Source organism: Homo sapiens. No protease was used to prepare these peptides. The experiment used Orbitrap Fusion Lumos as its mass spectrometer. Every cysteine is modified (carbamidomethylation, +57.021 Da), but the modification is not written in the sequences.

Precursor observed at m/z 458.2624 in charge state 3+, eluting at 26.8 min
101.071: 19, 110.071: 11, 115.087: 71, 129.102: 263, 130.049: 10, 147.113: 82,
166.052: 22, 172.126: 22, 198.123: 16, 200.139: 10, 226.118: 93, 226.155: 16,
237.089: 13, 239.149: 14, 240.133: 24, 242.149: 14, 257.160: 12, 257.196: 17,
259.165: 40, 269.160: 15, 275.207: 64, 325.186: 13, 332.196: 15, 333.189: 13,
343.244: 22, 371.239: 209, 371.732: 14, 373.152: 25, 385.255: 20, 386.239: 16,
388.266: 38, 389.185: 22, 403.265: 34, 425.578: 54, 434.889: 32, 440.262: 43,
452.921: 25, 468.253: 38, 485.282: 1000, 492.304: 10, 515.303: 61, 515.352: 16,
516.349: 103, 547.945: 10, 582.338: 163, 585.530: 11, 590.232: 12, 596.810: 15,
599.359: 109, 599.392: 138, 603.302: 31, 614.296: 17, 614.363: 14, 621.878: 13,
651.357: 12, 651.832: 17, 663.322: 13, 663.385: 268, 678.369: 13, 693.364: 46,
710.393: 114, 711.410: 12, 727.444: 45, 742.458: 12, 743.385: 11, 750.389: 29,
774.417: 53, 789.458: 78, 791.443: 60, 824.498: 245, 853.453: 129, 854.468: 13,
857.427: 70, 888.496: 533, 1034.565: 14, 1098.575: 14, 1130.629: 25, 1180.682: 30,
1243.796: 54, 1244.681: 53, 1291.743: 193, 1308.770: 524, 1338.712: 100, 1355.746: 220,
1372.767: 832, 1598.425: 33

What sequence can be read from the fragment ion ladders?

A neutral mass of 1371.765 Da follows from the precursor at m/z 458.2624 with charge 3+.

y ions, from the C-terminus, starting at water plus a proton (19.018):
y1 147.113: +128.095 = K
y2 275.207: +128.094 = K
y3 403.265: +128.058 = Q
y4 516.349: +113.084 = L/I
y5 663.385: +147.036 = M(+15.99)
y6 791.443: +128.058 = Q
y7 888.496: +97.053 = P
Interval from the last y ion to the full peptide (MH+): 484.28 = a gap, left open

The b ions, taken from the N-terminus, build up from a proton (1.007):
b 371.239: +370.232 = a gap, left open
b 485.282: +114.043 = N
b 582.338: +97.056 = P
b 710.393: +128.055 = Q
b 857.427: +147.034 = M(+15.99)
b 1098.575: +241.148 = possibly L/I + Q (order not shown)
From: last b ion; to: whole peptide (MH+ - H2O); difference: 256.19 = possibly K + K

Reading, N- to C-terminus: [gap 370.232]NPQM[+15.9949]LQKK (unresolved stretches are given as masses). Read L as L or I.

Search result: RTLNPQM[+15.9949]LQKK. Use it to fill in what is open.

Gap 370.232 -> RTL (370.233)
Peptide mass: 1371.766 Da (calculated).

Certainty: firm, 99%
What each peak is: 147.113 y1, 275.207 y2, 403.265 y3, 516.349 y4, 663.385 y5, 332.196 y5(2+), 791.443 y6, 888.496 y7, 371.239 b3, 485.282 b4, 582.338 b5, 710.393 b6, 857.427 b7, 1098.575 b9, 129.102 y1-H2O, 257.196 y2-H2O, 385.255 y3-H2O, 386.239 y3-NH3, 727.444 y6-CH4SO, 774.417 y6-NH3, 824.498 y7-CH4SO, 468.253 b4-NH3, 693.364 b6-NH3, 1034.565 b9-CH4SO, 343.244 a3, 1372.767 precursor, 198.123 int PQ-CO, 226.118 int PQ, 242.149 int LQ, 257.160 int QK, 325.186 int LNP, 373.152 int PQM[+15.9949], 389.185 int QM[+15.9949]L, 614.296 int PQM[+15.9949]LQ, 101.071 imm(Q)